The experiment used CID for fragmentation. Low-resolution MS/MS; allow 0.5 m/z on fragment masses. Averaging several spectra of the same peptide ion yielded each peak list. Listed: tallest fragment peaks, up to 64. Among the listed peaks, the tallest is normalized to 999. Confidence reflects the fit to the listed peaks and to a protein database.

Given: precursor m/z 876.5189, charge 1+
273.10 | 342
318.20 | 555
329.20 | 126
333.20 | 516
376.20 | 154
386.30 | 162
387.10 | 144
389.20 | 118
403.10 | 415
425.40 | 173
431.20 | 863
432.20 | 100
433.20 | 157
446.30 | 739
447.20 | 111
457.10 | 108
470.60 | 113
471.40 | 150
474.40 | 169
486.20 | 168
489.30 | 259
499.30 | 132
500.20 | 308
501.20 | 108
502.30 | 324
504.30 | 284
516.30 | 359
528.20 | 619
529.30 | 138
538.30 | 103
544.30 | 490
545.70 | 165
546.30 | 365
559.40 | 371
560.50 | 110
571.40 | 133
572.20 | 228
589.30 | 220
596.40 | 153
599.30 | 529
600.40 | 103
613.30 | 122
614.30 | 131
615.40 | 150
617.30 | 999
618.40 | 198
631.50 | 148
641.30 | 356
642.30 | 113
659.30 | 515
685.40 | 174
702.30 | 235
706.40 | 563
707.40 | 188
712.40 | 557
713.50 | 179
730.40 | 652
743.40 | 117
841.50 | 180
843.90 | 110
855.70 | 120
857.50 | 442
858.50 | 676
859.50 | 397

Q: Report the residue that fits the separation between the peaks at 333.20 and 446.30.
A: A gap of 113.10 fits leucine or isoleucine (L/I), residue mass 113.08.

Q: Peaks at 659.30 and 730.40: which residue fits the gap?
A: A gap of 71.10 fits alanine (A), residue mass 71.04.

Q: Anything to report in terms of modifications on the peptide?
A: Modifications to report: none.

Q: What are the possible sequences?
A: GLFIIDAK (confidence 0.99)

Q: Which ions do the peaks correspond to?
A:
431.20,b4
446.30,y4
858.50,precursor-18
730.40,b7
706.40,y6
712.40,b7-18
318.20,b3
333.20,y3
659.30,b6
544.30,b5
559.40,y5
516.30,a5
641.30,b6-18
707.40,y6 M+1
713.50,b7-18 M+1
642.30,b6-18 M+1
447.20,y4 M+1
560.50,y5 M+1
432.20,b4 M+1

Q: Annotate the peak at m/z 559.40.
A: Peak at m/z 559.40, assigned y5: the last 5 residues (IIDAK), charge 1+.

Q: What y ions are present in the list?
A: y3, y4, y5 and y6.

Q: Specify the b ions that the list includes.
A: b3, b4, b5, b6 and b7.